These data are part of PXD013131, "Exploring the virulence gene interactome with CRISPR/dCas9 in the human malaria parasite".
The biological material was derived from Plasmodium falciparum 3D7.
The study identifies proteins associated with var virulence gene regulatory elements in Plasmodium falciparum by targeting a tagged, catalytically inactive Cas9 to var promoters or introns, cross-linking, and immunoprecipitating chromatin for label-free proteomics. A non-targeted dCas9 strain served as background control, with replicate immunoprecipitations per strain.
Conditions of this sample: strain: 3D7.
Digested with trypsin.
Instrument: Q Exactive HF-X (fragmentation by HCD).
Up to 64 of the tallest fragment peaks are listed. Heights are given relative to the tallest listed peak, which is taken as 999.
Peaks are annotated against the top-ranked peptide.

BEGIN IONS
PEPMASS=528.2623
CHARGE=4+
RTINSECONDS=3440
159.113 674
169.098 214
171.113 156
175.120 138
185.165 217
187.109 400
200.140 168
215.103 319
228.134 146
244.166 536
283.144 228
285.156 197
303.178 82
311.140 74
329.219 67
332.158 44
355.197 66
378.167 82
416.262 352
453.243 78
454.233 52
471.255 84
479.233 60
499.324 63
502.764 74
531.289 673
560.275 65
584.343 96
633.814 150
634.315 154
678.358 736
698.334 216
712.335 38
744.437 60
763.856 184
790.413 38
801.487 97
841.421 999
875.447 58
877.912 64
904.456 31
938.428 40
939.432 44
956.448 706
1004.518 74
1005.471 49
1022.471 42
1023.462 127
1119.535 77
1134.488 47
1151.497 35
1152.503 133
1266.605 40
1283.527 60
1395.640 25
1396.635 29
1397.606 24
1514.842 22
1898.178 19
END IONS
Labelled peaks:
ion	m/z
a2	159.11
b2-H2O	169.10
b2	187.11
y2	244.17
int. GIN	285.16
y3-H2O	355.20
b5-H2O	453.24
b5-NH3	454.23
b5	471.26
y8^2	502.76
y9^2	560.28
b6	584.34
y10^2	633.81
y10^2 M+1	634.32
y11^2	698.33
y6	744.44
y12^2	763.86
y8	1004.52
y9	1119.54
y10	1266.61
y11	1395.64
y11 M+1	1396.64
ID: SVGINIMEFDEMSRKEPK (prob. 0.99)
Modified residues: none | Molecular formula: C90H148N24O30S2 | Mass error: -1.6 ppm | Bond coverage: 9 of 17 | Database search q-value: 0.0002 | From protein: Acyl-CoA synthetase (PF3D7_0731600, Q8I6Z1) | Location: 261-278 | Order not fixed by the main ion series: S1-V2, G3-N5, E11-M12, S13-E16, P17-K18